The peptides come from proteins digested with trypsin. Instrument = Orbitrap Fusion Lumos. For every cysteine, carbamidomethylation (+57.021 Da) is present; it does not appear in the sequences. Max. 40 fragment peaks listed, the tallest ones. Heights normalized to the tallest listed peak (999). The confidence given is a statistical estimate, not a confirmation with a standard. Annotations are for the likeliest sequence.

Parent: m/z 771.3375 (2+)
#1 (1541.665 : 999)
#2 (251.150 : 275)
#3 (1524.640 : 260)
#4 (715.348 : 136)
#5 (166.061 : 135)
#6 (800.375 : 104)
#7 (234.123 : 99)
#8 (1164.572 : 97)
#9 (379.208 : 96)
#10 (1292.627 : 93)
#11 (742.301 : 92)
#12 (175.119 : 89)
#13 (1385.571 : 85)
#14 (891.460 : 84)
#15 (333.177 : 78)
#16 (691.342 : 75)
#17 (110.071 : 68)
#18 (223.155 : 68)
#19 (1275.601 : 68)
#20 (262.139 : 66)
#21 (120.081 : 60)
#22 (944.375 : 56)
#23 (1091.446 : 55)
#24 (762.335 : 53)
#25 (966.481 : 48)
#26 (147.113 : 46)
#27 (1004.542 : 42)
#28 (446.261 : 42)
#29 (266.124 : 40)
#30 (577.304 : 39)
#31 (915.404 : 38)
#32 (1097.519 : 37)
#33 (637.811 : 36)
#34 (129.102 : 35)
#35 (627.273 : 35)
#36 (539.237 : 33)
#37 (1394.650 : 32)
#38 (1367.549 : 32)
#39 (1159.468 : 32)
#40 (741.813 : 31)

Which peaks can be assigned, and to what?
120.08 F immonium, 175.12 y1, 627.27 b5, 742.30 b6, 762.34 parent-H2O²⁺, 800.38 y6, 915.40 y7, 944.38 b8, 1091.45 b9, 1159.47 y9, 1367.55 b11, 1385.57 y11, 1541.67 parent

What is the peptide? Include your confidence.
RPEEDDMAFFER (99%)

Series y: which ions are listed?
y1, y6, y7, y9 and y11.

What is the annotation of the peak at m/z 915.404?
For m/z 915.404, the assignment is y7: the last 7 residues (DMAFFER), charge 1+.

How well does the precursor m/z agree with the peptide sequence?
Compared with the calculated m/z (771.3381), the error amounts to -0.8 ppm.

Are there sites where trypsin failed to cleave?
Count: 0.